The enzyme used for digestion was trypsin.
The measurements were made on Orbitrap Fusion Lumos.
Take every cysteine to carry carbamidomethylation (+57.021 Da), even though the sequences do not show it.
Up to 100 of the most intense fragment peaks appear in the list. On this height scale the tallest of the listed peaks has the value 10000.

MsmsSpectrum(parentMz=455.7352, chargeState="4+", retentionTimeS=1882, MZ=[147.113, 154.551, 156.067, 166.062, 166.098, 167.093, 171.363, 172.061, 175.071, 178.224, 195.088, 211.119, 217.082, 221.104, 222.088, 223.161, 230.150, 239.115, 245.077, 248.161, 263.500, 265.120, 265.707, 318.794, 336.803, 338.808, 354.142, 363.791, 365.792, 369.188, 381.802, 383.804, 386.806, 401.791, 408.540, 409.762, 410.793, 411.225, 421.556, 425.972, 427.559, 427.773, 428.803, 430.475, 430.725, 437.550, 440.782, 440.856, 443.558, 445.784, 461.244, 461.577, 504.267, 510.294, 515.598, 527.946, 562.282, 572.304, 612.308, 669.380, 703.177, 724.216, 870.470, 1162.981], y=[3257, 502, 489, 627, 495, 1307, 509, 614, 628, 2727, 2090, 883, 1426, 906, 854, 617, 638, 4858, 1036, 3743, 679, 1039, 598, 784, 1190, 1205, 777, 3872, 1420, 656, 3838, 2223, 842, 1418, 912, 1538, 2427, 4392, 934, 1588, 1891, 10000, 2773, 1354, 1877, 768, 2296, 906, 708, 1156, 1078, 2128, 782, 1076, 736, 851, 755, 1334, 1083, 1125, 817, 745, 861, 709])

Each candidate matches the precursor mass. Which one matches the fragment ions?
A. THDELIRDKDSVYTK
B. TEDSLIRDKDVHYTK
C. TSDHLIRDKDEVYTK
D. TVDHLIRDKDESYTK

Option A.

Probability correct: 0.99
Explained peaks: b2 = 239.115; y3 = 411.225; y2 = 248.161; y1 = 147.113; y14^4 M+1 = 430.725; y14^4 = 430.475; y11^2 = 669.380; b10^2 = 612.308; y4 = 510.294; b10^3 = 408.540; b2-18 = 221.104; a2 = 211.119; y13^3 = 527.946; b3 = 354.142; b11^3 = 437.550; y2-18 = 230.150